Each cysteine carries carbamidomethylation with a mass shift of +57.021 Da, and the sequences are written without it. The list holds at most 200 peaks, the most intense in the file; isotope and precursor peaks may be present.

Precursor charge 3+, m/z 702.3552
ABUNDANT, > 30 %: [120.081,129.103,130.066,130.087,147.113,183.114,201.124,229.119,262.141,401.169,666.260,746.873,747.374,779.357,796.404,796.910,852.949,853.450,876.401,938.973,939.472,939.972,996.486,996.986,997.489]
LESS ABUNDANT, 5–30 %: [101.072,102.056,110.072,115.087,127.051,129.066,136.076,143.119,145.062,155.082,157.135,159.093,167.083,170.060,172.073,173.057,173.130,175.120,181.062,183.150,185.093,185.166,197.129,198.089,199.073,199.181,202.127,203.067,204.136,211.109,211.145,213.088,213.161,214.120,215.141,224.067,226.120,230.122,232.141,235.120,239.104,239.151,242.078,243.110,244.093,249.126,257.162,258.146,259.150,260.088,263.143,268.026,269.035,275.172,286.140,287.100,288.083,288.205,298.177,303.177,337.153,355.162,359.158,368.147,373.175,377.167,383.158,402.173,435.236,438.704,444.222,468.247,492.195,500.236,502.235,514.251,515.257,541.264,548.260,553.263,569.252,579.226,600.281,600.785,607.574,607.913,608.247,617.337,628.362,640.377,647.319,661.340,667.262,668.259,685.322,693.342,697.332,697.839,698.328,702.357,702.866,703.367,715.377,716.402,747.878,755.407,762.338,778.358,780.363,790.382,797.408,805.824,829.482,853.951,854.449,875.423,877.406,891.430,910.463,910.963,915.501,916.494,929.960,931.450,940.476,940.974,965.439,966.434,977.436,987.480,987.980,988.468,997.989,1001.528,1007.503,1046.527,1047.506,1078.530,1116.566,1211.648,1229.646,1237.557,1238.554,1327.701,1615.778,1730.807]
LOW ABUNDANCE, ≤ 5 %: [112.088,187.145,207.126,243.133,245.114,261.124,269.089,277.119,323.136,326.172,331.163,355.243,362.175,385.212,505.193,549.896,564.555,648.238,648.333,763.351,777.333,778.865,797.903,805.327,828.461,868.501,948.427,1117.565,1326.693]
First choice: IDGN[Deamidated]LVVRPYTPISSDDDK
Estimated confidence: confident, 99%
Competing matches: none
Modified residues: deamidation on N4 | Molecular formula: C91H145N23O34 | Calculated mass: 2104.0324 Da | Share of listed intensity explained: 65% | Bond coverage: 17 of 18 | Measured neutral mass: 2104.044 Da
Fragment assignments: 147.11 is y1; 262.14 is y2; 377.17 is y3; 492.20 is y4; 579.23 is y5; 666.26 is y6; 779.36 is y7; 876.40 is y8; 438.70 is y8^2; 977.44 is y9; 1237.56 is y11; 697.33 is y12^2; 746.87 is y13^2; 796.40 is y14^2; 852.95 is y15^2; 910.46 is y16^2; 938.97 is y17^2; 996.49 is y18^2; 229.12 is b2; 286.14 is b3; 401.17 is b4; 514.25 is b5; 868.50 is b8; 1229.65 is b11; 1326.69 is b12; 129.10 is y1-H2O; 130.09 is y1-NH3; 245.11 is y2-NH3; 359.16 is y3-H2O; 929.96 is y17-H2O^2; 987.48 is y18-H2O^2; 211.11 is b2-H2O; 383.16 is b4-H2O; 1211.65 is b11-H2O; 755.41 is b14-NH3^2; 201.12 is a2; 258.15 is a3; 373.18 is a4; 702.36 is precursor^3; 145.06 is internal DG-CO; 173.06 is internal DG; 183.15 is internal PI-CO; 185.17 is internal LV-CO; 203.07 is internal SD; 211.15 is internal PI; 213.16 is internal LV; 261.12 is internal PY; 288.08 is internal DGN[Deamidated]; 298.18 is internal PIS; 362.18 is internal PYT; 385.21 is internal GN[Deamidated]LV; 500.24 is internal PISSD; 112.09 is imm. R-NH3; 136.08 is imm. Y; 202.13 is a2 iso1; 230.12 is b2 iso1; 259.15 is a3 iso1; 263.14 is y2 iso1; 402.17 is b4 iso1; 667.26 is y6 iso1; 697.84 is y12^2 iso1; 747.37 is y13^2 iso1; 747.88 is y13^2 iso2; 780.36 is y7 iso1; 796.91 is y14^2 iso1; 797.41 is y14^2 iso2; 797.90 is y14^2 iso3; 853.45 is y15^2 iso1; 853.95 is y15^2 iso2; 854.45 is y15^2 iso3; 877.41 is y8 iso1; 910.96 is y16^2 iso1; 939.47 is y17^2 iso1; 939.97 is y17^2 iso2; 940.48 is y17^2 iso3; 987.98 is y18-H2O^2 iso1; 996.99 is y18^2 iso1; 997.49 is y18^2 iso2; 997.99 is y18^2 iso3; 1238.55 is y11 iso1

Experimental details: The material is from Homo sapiens. Experimental condition: method: Q Exactive, LC-MS/MS. Peptides were produced with trypsin as the protease. Tandem mass spectra were obtained by HCD.